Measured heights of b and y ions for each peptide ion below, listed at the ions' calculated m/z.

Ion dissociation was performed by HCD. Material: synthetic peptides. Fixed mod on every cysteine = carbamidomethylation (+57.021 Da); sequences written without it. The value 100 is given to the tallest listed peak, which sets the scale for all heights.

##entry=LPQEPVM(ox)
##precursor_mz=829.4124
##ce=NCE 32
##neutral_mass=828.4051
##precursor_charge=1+
peak_mz|rel. int.|assignment
362.174|100|y3
468.245|50|b4
166.053|32|y1
265.122|19|y2
716.328|16|y6
339.203|11|b3
664.366|10|b6
211.144|8|b2
491.217|8|y4
565.298|5|b5

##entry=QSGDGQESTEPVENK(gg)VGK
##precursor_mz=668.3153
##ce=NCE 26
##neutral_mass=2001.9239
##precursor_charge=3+
peak_mz|rel. int.|assignment
492.777|100|y8 2+
984.547|81|y8
788.426|22|y6
715.860|12|y12 2+
651.338|11|y11 2+
659.383|11|y5
1019.391|11|b10
204.134|10|y2
702.269|8|b7
808.400|8|y14 2+
887.495|8|y7
894.424|8|y16 2+
1113.590|7|y9
303.203|6|y3
557.299|6|y9 2+
573.226|5|b6
937.940|5|y17 2+
216.098|4|b2
445.168|4|b5
607.822|4|y10 2+
789.301|4|b8
890.349|4|b9
545.341|3|y4
779.889|3|y13 2+
1214.638|3|y10
147.113|2|y1
394.717|2|y6 2+
865.913|2|y15 2+
1301.670|2|y11
388.146|1|b4

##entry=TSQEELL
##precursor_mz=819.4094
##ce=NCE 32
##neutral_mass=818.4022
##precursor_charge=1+
peak_mz|rel. int.|assignment
446.188|100|b4
575.231|59|b5
317.146|52|b3
245.186|26|y2
688.315|20|b6
189.087|18|b2
132.102|16|y1

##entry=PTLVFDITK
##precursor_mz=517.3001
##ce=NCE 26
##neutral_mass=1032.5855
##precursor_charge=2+
peak_mz|rel. int.|assignment
835.492|100|y7
936.540|71|y8
722.408|50|y6
199.108|45|b2
623.340|40|y5
312.192|16|b3
361.245|13|y3
673.356|10|b6
411.260|9|b4
147.113|8|y1
248.160|8|y2
476.271|7|y4
786.440|3|b7